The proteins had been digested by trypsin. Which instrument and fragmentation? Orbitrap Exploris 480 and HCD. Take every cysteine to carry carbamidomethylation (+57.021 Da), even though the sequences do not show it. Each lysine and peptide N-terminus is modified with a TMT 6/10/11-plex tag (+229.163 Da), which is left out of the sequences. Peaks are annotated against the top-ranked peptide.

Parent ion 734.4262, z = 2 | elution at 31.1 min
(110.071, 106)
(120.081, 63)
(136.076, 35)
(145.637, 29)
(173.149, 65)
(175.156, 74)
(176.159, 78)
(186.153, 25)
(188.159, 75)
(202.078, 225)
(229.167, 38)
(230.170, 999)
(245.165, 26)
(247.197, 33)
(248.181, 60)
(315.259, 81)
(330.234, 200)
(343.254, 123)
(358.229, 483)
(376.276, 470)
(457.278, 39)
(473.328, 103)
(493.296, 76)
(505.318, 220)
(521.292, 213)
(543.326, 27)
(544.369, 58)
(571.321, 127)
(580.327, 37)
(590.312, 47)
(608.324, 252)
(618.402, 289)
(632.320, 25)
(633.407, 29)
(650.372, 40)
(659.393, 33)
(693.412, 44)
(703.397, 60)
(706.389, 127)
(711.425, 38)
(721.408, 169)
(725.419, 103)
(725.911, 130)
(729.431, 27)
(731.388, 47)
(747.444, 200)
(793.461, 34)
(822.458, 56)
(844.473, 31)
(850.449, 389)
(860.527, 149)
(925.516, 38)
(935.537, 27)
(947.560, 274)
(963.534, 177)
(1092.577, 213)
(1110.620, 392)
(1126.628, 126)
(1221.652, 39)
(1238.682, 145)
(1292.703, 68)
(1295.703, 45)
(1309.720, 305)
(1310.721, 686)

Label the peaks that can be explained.
* 230.170 = tag ion
* 358.229 = b1
* 376.276 = y1
* 1110.620 = y7
* 850.449 = b5
* 618.402 = y3
* 947.560 = y6
* 608.324 = b3
* 505.318 = y2
* 521.292 = b2
* 1092.577 = b7
* 747.444 = y4
* 330.234 = a1
* 963.534 = b6
* 721.408 = b4
* 860.527 = y5
* 725.911 = parent-NH3²⁺
* 725.419 = parent-H2O²⁺
* 493.296 = a2
* 703.397 = b4-H2O
* 822.458 = a5
* 590.312 = b3-H2O
* 693.412 = a4
* 580.327 = a3
* 136.076 = imm. Y
* 729.431 = y4-H2O
* 935.537 = a6

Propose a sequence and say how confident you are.
QYSLELEK
Posterior probability: 99%
Close rivals: none in contention

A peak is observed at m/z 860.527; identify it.
Assignment for m/z 860.527: y5, i.e. the last 5 residues (LELEK), charge 1+.

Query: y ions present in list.
y1, y2, y3, y4, y5, y6 and y7.